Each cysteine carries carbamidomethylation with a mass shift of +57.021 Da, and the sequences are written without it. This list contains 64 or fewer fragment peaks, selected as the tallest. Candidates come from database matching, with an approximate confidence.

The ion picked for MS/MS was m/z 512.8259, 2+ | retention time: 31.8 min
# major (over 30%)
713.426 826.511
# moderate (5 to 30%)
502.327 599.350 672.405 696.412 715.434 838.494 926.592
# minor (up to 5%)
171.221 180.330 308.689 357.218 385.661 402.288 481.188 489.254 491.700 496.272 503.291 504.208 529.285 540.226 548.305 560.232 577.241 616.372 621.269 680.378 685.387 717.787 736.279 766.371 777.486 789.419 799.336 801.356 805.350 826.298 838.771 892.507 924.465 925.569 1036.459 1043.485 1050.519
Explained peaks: y6 = 713.43 | y7 = 826.51 | y5-17 = 599.35 | y4 = 502.33 | y6-17 = 696.41 | y6^2 = 357.22 | y5^2 = 308.69 | y5 = 616.37 | y8 = 925.57
Top hit: VVLPNLTLR (0.99)
Mods: none | Formula: C47H85N13O12 | Calculated monoisotopic mass: 1023.6441 Da | Mass error: -6.6 ppm | Backbone bonds with an ion: 5 of 8 | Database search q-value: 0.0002

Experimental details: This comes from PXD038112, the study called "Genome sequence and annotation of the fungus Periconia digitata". Sample from Periconia digitata. Sample conditions: strain: Y3 (CNCM I-4278); material: mycelium. Digested with trypsin. Note that the instrument was timsTOF Pro.